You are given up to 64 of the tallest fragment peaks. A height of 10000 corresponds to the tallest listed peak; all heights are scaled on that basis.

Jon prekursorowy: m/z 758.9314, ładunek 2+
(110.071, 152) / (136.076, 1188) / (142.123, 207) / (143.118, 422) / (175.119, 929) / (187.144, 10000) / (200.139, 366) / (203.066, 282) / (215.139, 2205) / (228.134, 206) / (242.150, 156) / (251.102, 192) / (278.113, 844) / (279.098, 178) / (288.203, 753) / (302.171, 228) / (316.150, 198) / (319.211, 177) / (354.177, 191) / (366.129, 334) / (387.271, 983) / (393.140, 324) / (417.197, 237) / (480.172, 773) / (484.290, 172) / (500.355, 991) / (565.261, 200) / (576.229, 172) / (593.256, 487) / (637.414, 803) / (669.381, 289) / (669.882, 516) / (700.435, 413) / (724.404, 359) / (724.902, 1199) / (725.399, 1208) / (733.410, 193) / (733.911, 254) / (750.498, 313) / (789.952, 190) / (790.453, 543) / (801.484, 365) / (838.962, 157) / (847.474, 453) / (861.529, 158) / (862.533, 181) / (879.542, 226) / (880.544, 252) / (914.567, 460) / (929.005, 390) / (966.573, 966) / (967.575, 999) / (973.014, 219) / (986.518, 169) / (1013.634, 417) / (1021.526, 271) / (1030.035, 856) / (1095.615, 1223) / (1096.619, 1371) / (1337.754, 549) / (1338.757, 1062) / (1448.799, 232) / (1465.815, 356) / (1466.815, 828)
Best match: TSSEVVLTPLTITR
ID confidence: 0.90
Also possible: none
Mods: none; Cleavages seen: 5 of 13; Taxon: Phaffia rhodozyma; Measured neutral mass: 1515.848 Da; Residues the ladder does not order: T1-V5, P9-T13
Fragment ions:
175.119: y1+
914.567: y8+
1013.634: y9+
700.435: y6+
801.484: y7+

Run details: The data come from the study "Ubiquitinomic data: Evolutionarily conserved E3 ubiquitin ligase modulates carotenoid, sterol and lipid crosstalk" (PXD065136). The sample derives from Phaffia rhodozyma. Proteins were subjected to digestion with trypsin. Spectra from Q Exactive HF-X, fragmentation method HCD.